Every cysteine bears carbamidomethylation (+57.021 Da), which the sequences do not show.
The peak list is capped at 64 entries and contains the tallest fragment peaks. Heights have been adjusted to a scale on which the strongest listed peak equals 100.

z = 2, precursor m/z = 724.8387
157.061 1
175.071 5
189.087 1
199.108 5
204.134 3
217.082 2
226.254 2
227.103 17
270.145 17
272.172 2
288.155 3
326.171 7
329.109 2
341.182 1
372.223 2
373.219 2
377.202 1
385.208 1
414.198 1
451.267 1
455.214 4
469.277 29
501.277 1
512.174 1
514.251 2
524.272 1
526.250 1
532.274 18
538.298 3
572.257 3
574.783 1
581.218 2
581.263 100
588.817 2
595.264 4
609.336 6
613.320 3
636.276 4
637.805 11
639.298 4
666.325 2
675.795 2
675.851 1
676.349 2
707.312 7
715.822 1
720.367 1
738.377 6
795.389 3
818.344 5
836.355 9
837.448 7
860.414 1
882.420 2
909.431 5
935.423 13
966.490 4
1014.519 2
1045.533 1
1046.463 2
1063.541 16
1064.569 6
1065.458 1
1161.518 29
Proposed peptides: {"SSLPEVEAS[Phospho]PPAGK": 0.99}
PTMs: phosphorylation on S9 | Calculated mass: 1447.6596 Da | Residues the ladder does not order: P11-A12, G13-K14
Marked peaks:
157.061 1 b2-18
175.071 5 b2
189.087 1 ?
199.108 5 PE-28 internal
204.134 3 y2
217.082 2 ?
226.254 2 ?
227.103 17 PE internal
270.145 17 b3-18
272.172 2 ?
288.155 3 b3
326.171 7 PEV internal
329.109 2 ?
341.182 1 ?
372.223 2 y4
373.219 2 ?
377.202 1 ?
385.208 1 b4
414.198 1 ?
451.267 1 ?
455.214 4 PEVE internal
469.277 29 y5
501.277 1 ?
512.174 1 ?
514.251 2 b5
524.272 1 ?
526.250 1 PEVEA internal
532.274 18 y11-98^2
538.298 3 y6-98
572.257 3 y11-18^2
574.783 1 ?
581.218 2 ?
581.263 100 y11^2
588.817 2 y12-98^2
595.264 4 ?
609.336 6 y7-98
613.320 3 b6
636.276 4 y6
637.805 11 y12^2
639.298 4 ?
666.325 2 ?
675.795 2 ?
675.851 1 precursor-98^2
676.349 2 precursor-98^2 isotope
707.312 7 y7
715.822 1 ?
720.367 1 ?
738.377 6 y8-98
795.389 3 b8-18
818.344 5 y8-18
836.355 9 y8
837.448 7 y9-98
860.414 1 ?
882.420 2 b9-98
909.431 5 ?
935.423 13 y9
966.490 4 y10-98
1014.519 2 ?
1045.533 1 ?
1046.463 2 y10-18
1063.541 16 y11-98
1064.569 6 ?
1065.458 1 ?
1161.518 29 y11

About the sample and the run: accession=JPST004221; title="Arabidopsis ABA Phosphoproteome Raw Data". The material is from Arabidopsis thaliana. Sample conditions: strain: Col-0; genotype: wild type; material: root; treatment: abscisic acid (ABA); dose: 50 µM; time: 0 min; extract: phosphopeptide enrichment (HAMMOC). Enzyme used for proteolysis: trypsin. The fragmentation method was HCD, and the measurements were made on Q Exactive.